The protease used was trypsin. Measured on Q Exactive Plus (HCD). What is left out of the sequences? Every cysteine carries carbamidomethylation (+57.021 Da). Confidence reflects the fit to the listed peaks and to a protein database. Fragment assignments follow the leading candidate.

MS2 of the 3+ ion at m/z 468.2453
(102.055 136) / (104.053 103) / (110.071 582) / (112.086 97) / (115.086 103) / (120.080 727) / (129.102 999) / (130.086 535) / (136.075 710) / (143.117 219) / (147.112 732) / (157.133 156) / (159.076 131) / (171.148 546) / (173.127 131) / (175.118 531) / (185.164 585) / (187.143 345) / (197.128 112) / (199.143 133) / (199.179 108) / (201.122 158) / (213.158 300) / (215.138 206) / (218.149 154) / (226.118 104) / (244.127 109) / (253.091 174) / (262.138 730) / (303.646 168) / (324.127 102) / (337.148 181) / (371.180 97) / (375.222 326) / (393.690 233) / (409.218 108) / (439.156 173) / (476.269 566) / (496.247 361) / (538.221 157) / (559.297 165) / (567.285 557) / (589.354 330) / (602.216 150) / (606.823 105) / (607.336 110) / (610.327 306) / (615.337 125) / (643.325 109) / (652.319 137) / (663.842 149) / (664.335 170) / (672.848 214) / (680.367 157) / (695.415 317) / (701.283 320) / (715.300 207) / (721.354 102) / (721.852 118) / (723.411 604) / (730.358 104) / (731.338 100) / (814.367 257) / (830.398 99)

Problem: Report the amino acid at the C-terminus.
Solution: K = lysine.

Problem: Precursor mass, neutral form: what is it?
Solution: The expression (m/z − 1.00728) × 3 evaluates to 1401.714 Da.

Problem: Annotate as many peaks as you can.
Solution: 147.11 (y1 +K); 262.14 (y2 +D); 375.22 (y3 +L); 476.27 (y4 +T); 589.35 (y5 +L); 559.30 (y9++); 652.32 (y11++ +GE); 538.22 (b5); 701.28 (b6 +Y); 814.37 (b7 +L); 130.09 (y1-NH3); 244.13 (y2-H2O); 643.33 (y11-H2O++); 129.10 (a2); 324.13 (int GEH); 439.16 (int GEHD); 102.06 (immonium E); 110.07 (immonium H); 136.08 (immonium Y)

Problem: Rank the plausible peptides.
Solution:
- VGEHDYLLTLDK	99%

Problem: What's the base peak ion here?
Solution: The peak at m/z 129.102 is the ion a2, which here means the first 2 residues (VG), charge 1+, minus CO.